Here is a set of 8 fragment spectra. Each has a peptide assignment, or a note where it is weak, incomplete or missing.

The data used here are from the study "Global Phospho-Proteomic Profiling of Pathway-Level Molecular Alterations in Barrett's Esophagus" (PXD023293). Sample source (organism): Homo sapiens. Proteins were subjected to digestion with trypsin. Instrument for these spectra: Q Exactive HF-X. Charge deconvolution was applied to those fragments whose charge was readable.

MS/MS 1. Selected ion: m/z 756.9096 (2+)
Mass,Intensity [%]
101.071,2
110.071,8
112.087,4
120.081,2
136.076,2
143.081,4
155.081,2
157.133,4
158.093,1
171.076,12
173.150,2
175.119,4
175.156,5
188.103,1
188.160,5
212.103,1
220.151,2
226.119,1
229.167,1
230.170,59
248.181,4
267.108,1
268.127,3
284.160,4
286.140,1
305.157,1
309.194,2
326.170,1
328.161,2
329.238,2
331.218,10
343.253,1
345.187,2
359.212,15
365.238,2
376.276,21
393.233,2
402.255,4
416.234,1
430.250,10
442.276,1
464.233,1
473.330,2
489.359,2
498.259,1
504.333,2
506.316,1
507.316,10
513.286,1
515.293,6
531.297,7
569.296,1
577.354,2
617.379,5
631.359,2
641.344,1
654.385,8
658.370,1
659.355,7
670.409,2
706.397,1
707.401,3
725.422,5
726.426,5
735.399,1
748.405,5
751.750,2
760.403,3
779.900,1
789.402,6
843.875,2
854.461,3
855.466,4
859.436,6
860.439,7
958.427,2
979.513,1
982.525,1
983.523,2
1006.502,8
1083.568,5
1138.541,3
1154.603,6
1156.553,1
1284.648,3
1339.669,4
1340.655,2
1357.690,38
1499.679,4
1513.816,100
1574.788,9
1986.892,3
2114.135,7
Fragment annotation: {"376.276": "y1 +K[+229.1629]", "507.316": "y2 +M", "654.385": "y3 +F", "725.422": "y4 +A", "854.461": "y5 +E", "982.525": "y6 +Q", "1083.568": "y7 +T", "1154.603": "y8 +A", "359.212": "b1 +[+229.1629]-E", "430.250": "b2 +A", "531.297": "b3 +T", "659.355": "b4 +Q", "859.436": "b6 +EA", "1006.502": "b7 +F", "569.296": "y8-17^2", "513.286": "b3-18", "641.344": "b4-18", "331.218": "a1", "402.255": "a2", "631.359": "a4", "101.071": "Imm-Q", "120.081": "Imm-F", "230.170": "tag ion"}
Sequences that fit:
* [+229.1629]-EATQEAFMK[+229.1629] (confidence 0.99)

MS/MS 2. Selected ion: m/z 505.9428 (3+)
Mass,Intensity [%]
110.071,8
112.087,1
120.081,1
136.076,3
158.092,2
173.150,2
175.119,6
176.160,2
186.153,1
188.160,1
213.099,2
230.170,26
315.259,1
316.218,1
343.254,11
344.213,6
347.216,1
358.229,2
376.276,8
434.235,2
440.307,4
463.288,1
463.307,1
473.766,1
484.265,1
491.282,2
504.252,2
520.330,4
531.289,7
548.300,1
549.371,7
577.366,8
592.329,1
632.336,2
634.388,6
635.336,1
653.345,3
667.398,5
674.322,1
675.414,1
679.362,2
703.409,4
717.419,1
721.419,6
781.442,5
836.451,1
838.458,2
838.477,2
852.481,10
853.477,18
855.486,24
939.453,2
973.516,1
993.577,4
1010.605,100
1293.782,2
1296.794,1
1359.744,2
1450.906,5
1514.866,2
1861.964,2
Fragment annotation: {"175.119": "y1 +R", "434.235": "y4 +TGT", "531.289": "y5 +P", "632.336": "y6 +T", "939.453": "y9 +GSY", "343.254": "b1 +[+229.1629]-L", "440.307": "b2 +P", "577.366": "b3 +H", "634.388": "b4 +G", "721.419": "b5 +S", "158.092": "y1-17", "703.409": "b5-18", "484.265": "b7-18^2", "315.259": "a1", "549.371": "a3", "110.071": "Imm-H", "112.087": "Imm-R-17", "136.076": "Imm-Y", "230.170": "tag ion"}
Sequences that fit:
* [+229.1629]-LPHGSYTPTGTR (confidence 0.99)

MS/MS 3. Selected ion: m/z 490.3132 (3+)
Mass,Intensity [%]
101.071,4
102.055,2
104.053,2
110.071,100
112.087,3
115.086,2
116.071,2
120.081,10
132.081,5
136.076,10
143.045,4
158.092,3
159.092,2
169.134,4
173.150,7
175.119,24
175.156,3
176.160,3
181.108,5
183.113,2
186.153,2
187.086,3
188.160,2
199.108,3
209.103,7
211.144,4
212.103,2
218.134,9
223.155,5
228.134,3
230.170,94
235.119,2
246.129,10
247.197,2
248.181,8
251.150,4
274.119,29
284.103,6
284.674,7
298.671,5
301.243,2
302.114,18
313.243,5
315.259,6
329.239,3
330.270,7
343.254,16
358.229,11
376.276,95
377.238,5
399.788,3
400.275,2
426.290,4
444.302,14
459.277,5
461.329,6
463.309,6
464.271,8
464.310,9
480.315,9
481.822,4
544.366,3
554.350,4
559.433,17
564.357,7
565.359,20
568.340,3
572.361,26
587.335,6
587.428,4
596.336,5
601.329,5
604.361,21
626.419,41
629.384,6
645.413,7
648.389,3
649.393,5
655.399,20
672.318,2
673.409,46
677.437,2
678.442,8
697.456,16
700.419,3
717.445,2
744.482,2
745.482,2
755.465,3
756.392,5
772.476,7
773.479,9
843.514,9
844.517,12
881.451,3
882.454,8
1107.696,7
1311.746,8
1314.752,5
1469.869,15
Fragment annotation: {"376.276": "y1 +K[+229.1629]", "626.419": "y3 +HL", "697.456": "y4 +A", "343.254": "b1 +[+229.1629]-L", "444.302": "b2 +T", "572.361": "b3 +Q", "673.409": "b4 +T", "772.476": "b5 +V", "843.514": "b6 +A", "426.290": "b2-18", "554.350": "b3-18", "655.399": "b4-18", "315.259": "a1", "544.366": "a3", "645.413": "a4", "744.482": "a5", "181.108": "internal-AH-28", "209.103": "internal-AH", "223.155": "internal-HL-28", "251.150": "internal-HL", "101.071": "Imm-Q", "110.071": "Imm-H", "230.170": "tag ion"}
Sequences that fit:
* [+229.1629]-LTQTVAHLK[+229.1629] (confidence 0.99)

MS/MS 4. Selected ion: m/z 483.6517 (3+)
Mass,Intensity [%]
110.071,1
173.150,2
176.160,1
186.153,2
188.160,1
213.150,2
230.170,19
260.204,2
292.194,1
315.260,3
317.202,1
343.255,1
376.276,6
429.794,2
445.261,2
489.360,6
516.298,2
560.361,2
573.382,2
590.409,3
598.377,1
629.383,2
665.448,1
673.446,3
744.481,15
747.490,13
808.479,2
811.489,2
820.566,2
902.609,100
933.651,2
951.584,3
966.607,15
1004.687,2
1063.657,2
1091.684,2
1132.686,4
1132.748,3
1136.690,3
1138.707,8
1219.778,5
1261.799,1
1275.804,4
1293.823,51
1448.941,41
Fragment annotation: {"376.276": "y1 +K[+229.1629]", "820.566": "y3 +SK[+229.1629]", "933.651": "y4 +L", "1004.687": "y5 +A", "1132.748": "y7 +GA", "317.202": "b1 +[+229.1629]-S", "445.261": "b3 +GA", "516.298": "b4 +A", "629.383": "b5 +L", "1448.941": "parent", "230.170": "tag ion"}
Sequences that fit:
* [+229.1629]-SGAALSK[+229.1629]K[+229.1629] (confidence 0.90)

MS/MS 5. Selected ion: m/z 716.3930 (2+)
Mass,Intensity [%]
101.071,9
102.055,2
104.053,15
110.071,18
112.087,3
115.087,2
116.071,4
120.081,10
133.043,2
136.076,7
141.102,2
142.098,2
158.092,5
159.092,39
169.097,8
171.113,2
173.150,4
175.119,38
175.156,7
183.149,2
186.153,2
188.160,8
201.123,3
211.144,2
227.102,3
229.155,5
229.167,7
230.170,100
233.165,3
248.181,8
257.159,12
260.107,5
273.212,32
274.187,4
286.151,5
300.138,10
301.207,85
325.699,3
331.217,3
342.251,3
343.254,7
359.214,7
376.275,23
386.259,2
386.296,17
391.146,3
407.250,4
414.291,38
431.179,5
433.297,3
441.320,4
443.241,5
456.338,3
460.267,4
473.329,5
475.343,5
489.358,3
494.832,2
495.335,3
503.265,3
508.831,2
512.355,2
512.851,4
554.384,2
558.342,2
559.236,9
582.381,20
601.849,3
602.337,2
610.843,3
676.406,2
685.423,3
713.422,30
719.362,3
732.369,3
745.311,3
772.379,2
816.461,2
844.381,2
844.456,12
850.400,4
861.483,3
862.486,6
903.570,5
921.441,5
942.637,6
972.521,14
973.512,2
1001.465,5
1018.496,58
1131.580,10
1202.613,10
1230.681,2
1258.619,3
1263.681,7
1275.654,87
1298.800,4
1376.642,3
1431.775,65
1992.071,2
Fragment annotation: {"175.119": "y1 +R", "274.187": "y2 +V", "460.267": "y3 +W", "719.362": "y5 +MQ", "850.400": "y6 +M", "921.441": "y7 +A", "1018.496": "y8 +P", "1131.580": "y9 +L", "301.207": "b1 +[+229.1629]-A", "414.291": "b2 +L", "582.381": "b4 +PA", "713.422": "b5 +M", "844.456": "b6 +M", "972.521": "b7 +Q", "158.092": "y1-17", "257.159": "y2-17", "443.241": "y3-17", "1001.465": "y8-17", "273.212": "a1", "386.296": "a2", "554.384": "a4", "685.423": "a5", "1431.775": "parent", "141.102": "internal-PA-28", "169.097": "internal-PA", "183.149": "internal-LP-28", "211.144": "internal-LP", "260.107": "internal-MQ", "300.138": "internal-PAM", "391.146": "internal-MMQ", "431.179": "internal-PAMM", "559.236": "internal-PAMMQ", "745.311": "internal-PAMMQW", "101.071": "Imm-Q", "104.053": "Imm-M", "112.087": "Imm-R-17", "159.092": "Imm-W", "230.170": "tag ion"}
Sequences that fit:
* [+229.1629]-ALPAMMQWVR (confidence 0.99)

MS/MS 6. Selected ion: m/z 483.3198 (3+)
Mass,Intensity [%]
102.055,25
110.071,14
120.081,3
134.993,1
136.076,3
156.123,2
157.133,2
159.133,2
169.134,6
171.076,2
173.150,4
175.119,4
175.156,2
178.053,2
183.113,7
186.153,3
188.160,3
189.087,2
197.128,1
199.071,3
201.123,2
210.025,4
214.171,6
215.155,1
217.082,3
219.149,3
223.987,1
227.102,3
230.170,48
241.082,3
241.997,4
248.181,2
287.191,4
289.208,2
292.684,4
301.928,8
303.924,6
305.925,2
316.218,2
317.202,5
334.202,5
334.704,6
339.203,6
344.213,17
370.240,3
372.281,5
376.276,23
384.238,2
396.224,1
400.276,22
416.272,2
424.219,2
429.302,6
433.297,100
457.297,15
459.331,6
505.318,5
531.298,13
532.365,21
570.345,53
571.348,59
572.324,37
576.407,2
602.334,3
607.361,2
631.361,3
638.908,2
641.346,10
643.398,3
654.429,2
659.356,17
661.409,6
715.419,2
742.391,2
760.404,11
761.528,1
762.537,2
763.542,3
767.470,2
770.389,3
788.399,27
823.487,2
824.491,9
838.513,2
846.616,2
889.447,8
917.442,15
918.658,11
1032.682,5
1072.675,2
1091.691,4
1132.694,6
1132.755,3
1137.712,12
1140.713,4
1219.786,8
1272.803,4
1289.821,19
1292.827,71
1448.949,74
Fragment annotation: {"376.276": "y1 +K[+229.1629]", "846.616": "y3 +LK[+229.1629]", "459.331": "y4^2 +A", "1032.682": "y5 +D", "317.202": "b1 +[+229.1629]-S", "416.272": "b2 +V", "531.298": "b3 +D", "602.334": "b4 +A", "715.419": "b5 +L", "1072.675": "b6 +K[+229.1629]", "289.208": "a1", "230.170": "tag ion"}
Sequences that fit:
* [+229.1629]-SVDALK[+229.1629]K[+229.1629] (confidence 0.90)

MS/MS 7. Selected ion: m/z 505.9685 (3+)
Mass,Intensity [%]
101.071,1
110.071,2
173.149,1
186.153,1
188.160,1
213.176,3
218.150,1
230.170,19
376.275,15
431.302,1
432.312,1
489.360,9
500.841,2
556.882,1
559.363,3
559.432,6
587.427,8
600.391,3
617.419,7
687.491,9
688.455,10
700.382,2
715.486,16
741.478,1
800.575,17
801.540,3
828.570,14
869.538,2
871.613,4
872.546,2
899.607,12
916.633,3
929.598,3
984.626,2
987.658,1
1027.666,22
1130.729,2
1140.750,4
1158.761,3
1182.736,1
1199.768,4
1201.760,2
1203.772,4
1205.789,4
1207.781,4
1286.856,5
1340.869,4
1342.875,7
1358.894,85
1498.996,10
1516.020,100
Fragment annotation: {"376.275": "y1 +K[+229.1629]", "700.382": "b5", "101.071": "Imm-Q", "230.170": "tag ion"}
Sequences that fit:
* [+229.1629]-AEVNGLAAQGK[+229.1629] (confidence 0.60)
* [+229.1629]-IQGDGAQAAVK[+229.1629] (confidence 0.10)
The evidence is split between these peptides.

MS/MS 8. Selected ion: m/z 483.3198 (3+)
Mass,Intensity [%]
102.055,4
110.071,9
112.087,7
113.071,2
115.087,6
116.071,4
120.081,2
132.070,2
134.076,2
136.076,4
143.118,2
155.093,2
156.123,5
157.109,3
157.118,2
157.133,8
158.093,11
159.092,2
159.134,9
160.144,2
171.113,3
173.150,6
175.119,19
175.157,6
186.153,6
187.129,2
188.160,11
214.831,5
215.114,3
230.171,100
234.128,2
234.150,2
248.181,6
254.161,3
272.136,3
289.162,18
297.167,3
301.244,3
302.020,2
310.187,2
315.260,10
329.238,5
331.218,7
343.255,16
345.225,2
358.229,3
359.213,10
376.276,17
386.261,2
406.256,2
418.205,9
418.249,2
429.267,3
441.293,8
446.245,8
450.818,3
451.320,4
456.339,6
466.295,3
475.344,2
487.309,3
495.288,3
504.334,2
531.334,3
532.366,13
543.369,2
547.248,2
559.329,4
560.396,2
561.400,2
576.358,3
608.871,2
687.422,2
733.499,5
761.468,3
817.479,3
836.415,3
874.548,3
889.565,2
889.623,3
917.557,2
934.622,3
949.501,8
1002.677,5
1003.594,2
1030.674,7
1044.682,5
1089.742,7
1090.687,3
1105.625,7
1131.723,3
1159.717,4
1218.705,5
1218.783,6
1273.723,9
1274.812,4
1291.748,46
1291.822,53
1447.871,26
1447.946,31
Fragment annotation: {"376.276": "y1 +K[+229.1629]", "475.344": "y2 +V", "532.366": "y3 +G", "889.623": "y4 +K[+229.1629]", "1089.742": "y6 +SI", "359.213": "b1 +[+229.1629]-E", "446.245": "b2 +S", "559.329": "b3 +I", "487.309": "b5^2 +K[+229.1629]G", "331.218": "a1", "418.249": "a2", "531.334": "a3", "1447.946": "parent", "102.055": "Imm-E", "230.171": "tag ion"}
Sequences that fit:
* [+229.1629]-ESIK[+229.1629]GVK[+229.1629] (confidence 0.45)
* [+229.1629]-ESLK[+229.1629]GVK[+229.1629] (confidence 0.45)
The I/L forms fit the peaks equally well.